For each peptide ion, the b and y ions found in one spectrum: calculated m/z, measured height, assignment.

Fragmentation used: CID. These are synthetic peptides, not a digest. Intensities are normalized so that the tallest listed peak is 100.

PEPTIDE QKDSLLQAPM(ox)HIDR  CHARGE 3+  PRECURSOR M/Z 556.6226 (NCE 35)
175.119; 12.2 y_1
202.119; 0.2 y_3^2
230.114; 0.6 b_4^2
257.161; 1.2 b_2
270.648; 4.5 y_4^2
286.656; 1.9 b_5^2
290.146; 6.4 y_2
343.198; 2.7 b_6^2
344.166; 2.1 y_5^2
372.188; 1.2 b_3
392.692; 56.6 y_6^2
403.230; 7.6 y_3
407.227; 2.7 b_7^2
428.211; 54.2 y_7^2
442.745; 10.2 b_8^2
459.220; 2.6 b_4
491.272; 3.2 b_9^2
492.240; 19.4 y_8^2
540.289; 17.7 y_4
548.782; 50.1 y_9^2
564.790; 0.9 b_10^2
572.304; 2.2 b_5
605.324; 20.4 y_10^2
633.319; 2.8 b_11^2
648.840; 33.5 y_11^2
685.388; 5.3 b_6
687.324; 4.6 y_5
706.354; 100.0 y_12^2
747.375; 8.3 b_13^2
770.401; 3.8 y_13^2
784.377; 61.1 y_6
813.446; 1.6 b_7
855.414; 20.1 y_7
884.484; 2.8 b_8
981.536; 0.2 b_9
983.473; 5.3 y_8
1096.557; 0.4 y_9
1265.631; 0.1 b_11

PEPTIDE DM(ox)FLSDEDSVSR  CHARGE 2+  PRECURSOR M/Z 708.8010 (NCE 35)
262.151; 8.9 y_2
263.070; 17.5 b_2
361.219; 3.9 y_3
404.178; 0.2 y_7^2
410.138; 43.5 b_3
447.694; 0.4 y_8^2
448.251; 9.4 y_4
504.236; 0.1 y_9^2
523.222; 29.2 b_4
563.278; 11.4 y_5
577.770; 2.8 y_10^2
610.254; 10.4 b_5
651.288; 3.2 y_11^2
692.321; 11.9 y_6
725.281; 2.8 b_6
807.348; 24.4 y_7
854.324; 5.2 b_7
894.380; 100.0 y_8
969.351; 5.3 b_8
1007.464; 31.2 y_9
1056.383; 3.0 b_9
1154.532; 40.5 y_10
1155.451; 26.1 b_10
1242.483; 2.2 b_11

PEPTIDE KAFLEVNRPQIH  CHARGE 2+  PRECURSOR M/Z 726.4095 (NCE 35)
269.161; 10.9 y_2
347.208; 2.7 b_3
397.219; 0.8 y_3
432.246; 2.7 y_7^2
460.292; 7.4 b_4
494.272; 17.7 y_4
553.309; 6.4 y_9^2
589.334; 9.9 b_5
592.333; 37.2 b_10^2
626.844; 29.4 y_10^2
648.875; 100.0 b_11^2
650.373; 11.4 y_5
662.362; 43.7 y_11^2
688.403; 11.1 b_6
764.416; 27.4 y_6
802.446; 6.6 b_7
863.485; 33.2 y_7
958.547; 25.6 b_8
992.527; 30.8 y_8
1055.600; 2.6 b_9
1105.611; 14.7 y_9
1183.658; 16.5 b_10
1252.680; 7.1 y_10
1296.742; 53.5 b_11
1323.717; 4.6 y_11

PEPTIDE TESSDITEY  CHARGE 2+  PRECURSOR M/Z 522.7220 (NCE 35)
182.081; 97.6 y_1
231.098; 7.6 b_2
311.124; 22.4 y_2
318.130; 0.3 b_3
405.162; 3.0 b_4
412.171; 43.7 y_3
520.189; 0.1 b_5
633.273; 48.7 b_6
640.282; 0.7 y_5
727.314; 2.2 y_6
734.320; 94.0 b_7
814.346; 1.3 y_7
863.363; 100.0 b_8
943.389; 0.1 y_8

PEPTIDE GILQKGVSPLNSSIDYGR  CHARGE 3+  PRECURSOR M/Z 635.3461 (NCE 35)
198.106; 0.1 y_3^2
232.140; 1.6 y_2
255.619; 0.1 y_4^2
284.197; 2.3 b_3
299.190; 0.8 b_6^2
312.161; 1.0 y_5^2
348.724; 0.5 b_7^2
355.677; 1.0 y_6^2
392.240; 1.7 b_8^2
395.204; 8.7 y_3
399.193; 1.7 y_7^2
412.255; 7.5 b_4
440.766; 6.8 b_9^2
456.215; 11.9 y_8^2
497.308; 12.3 b_10^2
510.231; 40.5 y_4
512.757; 2.1 y_9^2
540.350; 5.5 b_5
554.330; 21.8 b_11^2
561.283; 56.9 y_10^2
597.846; 28.9 b_12^2
604.799; 74.2 y_11^2
623.315; 100.0 y_5
641.362; 1.6 b_13^2
654.333; 2.8 y_12^2
682.844; 9.0 y_13^2
696.440; 43.8 b_7
697.904; 28.0 b_14^2
710.347; 24.7 y_6
746.891; 6.1 y_14^2
755.417; 8.7 b_15^2
783.472; 34.0 b_8
797.379; 19.3 y_7
810.921; 6.9 y_15^2
836.949; 2.6 b_16^2
865.460; 2.3 b_17^2
867.463; 22.3 y_16^2
880.525; 1.5 b_9
911.422; 16.7 y_8
993.609; 9.6 b_10
1024.506; 1.3 y_9
1107.652; 1.8 b_11
1121.559; 1.2 y_10
1194.684; 0.3 b_12
1208.591; 0.3 y_11
1281.716; 0.4 b_13
1307.659; 0.2 y_12
1509.827; 0.1 b_15

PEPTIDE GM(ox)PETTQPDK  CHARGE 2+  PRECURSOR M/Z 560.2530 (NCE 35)
205.064; 15.8 b_2
262.140; 0.4 y_2
302.117; 1.0 b_3
345.177; 1.5 y_6^2
359.193; 10.5 y_3
431.159; 3.1 b_4
458.225; 94.4 y_8^2
487.251; 1.6 y_4
531.742; 57.3 y_9^2
532.207; 57.3 b_5
588.299; 9.6 y_5
633.255; 0.3 b_6
689.346; 4.4 y_6
761.313; 4.9 b_7
858.366; 0.5 b_8
915.442; 100.0 y_8
973.393; 2.4 b_9
1062.477; 1.1 y_9